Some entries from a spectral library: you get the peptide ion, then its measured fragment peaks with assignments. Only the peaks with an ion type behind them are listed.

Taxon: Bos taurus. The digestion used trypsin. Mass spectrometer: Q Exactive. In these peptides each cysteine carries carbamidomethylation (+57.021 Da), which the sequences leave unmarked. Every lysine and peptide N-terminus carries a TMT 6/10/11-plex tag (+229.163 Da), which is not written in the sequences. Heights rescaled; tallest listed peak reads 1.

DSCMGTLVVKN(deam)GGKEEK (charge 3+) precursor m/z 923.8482
{230.170, 1.00} <intact tag>
{345.197, 0.19} <b1>
{376.275, 0.24} <y1>
{404.234, 0.04} <a2>
{432.226, 0.06} <b2>
{505.319, 0.11} <y2>
{553.335, 0.59} <y6(2+)>
{564.261, 0.04} <a3>
{572.359, 0.02} <internal-VKN(deam)>
{592.261, 0.10} <b3>
{610.849, 0.10} <y7(2+)>
{634.360, 0.03} <y3>
{723.299, 0.07} <b4>
{775.427, 0.17} <b10(2+)>
{780.321, 0.06} <b5>
{789.472, 0.06} <y8(2+)>
{809.115, 0.03} <y16(3+)>
{832.940, 0.63} <b11(2+)>
{839.002, 0.06} <y9(2+)>
{853.373, 0.03} <a6>
{863.360, 0.03} <b6-H2O>
{881.370, 0.13} <b6>
{888.552, 0.05} <y10(2+)>
{917.848, 0.17} <precursor-H2O(3+)>
{945.079, 0.03} <y11(2+)>
{966.457, 0.04} <a7>
{976.431, 0.03} <b7-H2O>
{994.452, 0.13} <b7>
{1024.128, 0.05} <y13(2+)>
{1093.520, 0.13} <b8>
{1105.661, 0.62} <y6>
{1192.590, 0.08} <b9>
{1203.668, 0.02} <y7-NH3>
{1213.179, 0.04} <y16(2+)>
{1220.686, 0.15} <y7>
{1577.930, 0.02} <y8>
{1664.877, 0.12} <b11>
Estimated probability: 0.99